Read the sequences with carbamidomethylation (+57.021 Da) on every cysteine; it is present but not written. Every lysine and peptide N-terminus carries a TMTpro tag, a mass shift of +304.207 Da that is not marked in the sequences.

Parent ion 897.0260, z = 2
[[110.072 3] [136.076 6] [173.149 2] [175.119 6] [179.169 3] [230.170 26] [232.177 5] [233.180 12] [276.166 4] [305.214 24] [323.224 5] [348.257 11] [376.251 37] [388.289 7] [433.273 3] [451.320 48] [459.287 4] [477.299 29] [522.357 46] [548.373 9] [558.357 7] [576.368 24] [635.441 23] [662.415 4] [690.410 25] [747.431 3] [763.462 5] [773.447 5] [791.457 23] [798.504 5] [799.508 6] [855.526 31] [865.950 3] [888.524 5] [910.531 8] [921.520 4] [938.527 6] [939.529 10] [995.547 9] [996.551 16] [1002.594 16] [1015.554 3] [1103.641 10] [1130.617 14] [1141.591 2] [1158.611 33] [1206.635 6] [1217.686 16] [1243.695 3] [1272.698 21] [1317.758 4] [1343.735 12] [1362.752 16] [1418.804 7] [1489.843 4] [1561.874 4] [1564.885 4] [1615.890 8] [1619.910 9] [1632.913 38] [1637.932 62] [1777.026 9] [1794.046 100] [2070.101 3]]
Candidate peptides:
1. ATVNTFGYIAK, 0.99
Molecular formula: C71[13C]14H135N15[15N]4O22; Theoretical neutral mass: 1792.0380 Da; Precursor error: -0.3 ppm; Source protein: Splicing factor 3B subunit 1 (SF3B1, A0A9F2R9Y6); Protein positions: 1074-1084; Protein's organism: Python bivittatus; Neutral mass: 1792.037 Da; Order not shown by the fragments: none
Fragment assignments: {"136.076": "imm. Y", "305.214": "whole tag", "348.257": "a1", "376.251": "b1", "451.320": "y1", "459.287": "b2-18", "477.299": "b2", "522.357": "y2", "548.373": "a3", "558.357": "b3-18", "576.368": "b3", "635.441": "y3", "662.415": "a4", "690.410": "b4", "763.462": "a5", "773.447": "b5-18", "791.457": "b5", "798.504": "y4", "855.526": "y5", "910.531": "a6", "938.527": "b6", "995.547": "b7", "1002.594": "y6", "1103.641": "y7", "1130.617": "a8", "1141.591": "b8-17", "1158.611": "b8", "1217.686": "y8"}

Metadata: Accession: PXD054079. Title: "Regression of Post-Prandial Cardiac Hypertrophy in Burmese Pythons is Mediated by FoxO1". Sample organism: Python bivittatus. Conditions of this sample: material: heart ventricle tissue; mixed: pooled feeding timepoints (TMT multiplex). Proteins were cut into peptides with trypsin. MS/MS acquired on Q Exactive HF-X. Processing: isotope clusters collapsed and converted to charge 1; other peaks left as measured.